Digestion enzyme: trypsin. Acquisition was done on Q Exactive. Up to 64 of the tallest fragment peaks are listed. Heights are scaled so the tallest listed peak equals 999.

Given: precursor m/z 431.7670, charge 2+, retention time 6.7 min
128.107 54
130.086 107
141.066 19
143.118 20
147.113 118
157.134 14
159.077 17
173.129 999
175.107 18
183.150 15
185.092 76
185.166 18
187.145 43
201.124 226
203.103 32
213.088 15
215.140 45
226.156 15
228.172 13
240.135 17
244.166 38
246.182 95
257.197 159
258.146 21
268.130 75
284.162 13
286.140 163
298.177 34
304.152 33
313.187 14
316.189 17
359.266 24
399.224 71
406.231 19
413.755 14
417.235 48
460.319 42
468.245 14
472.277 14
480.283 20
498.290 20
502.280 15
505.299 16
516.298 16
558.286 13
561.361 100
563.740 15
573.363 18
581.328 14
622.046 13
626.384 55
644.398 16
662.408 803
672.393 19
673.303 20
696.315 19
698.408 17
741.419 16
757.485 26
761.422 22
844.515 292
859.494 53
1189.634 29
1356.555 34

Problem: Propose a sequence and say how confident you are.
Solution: SLTTTLVK (99%)

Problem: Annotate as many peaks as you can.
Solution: {"a2": 173.129, "y6": 662.408, "b2": 201.124, "internal TTT-H2O": 286.140, "y1": 147.113, "y1-NH3": 130.086, "y5": 561.361, "y2": 246.182, "internal TT-H2O": 185.092, "internal LTTT": 417.235, "internal LT": 215.140, "internal LT-CO": 187.145, "y4": 460.319, "internal LTT-H2O": 298.177, "internal TTT": 304.152, "internal TT": 203.103, "y7-H2O": 757.485, "y3": 359.266, "internal TT-CO": 175.107, "internal LTT": 316.189, "b7-H2O": 698.408, "y6-H2O": 644.398, "b3-H2O": 284.162, "y2-H2O": 228.172}
Looks chimeric with: TWRNDLVSATK, charge 3, m/z 430.90; its peaks: y4 406.231, y5 505.299, b5 673.303, y10 1189.634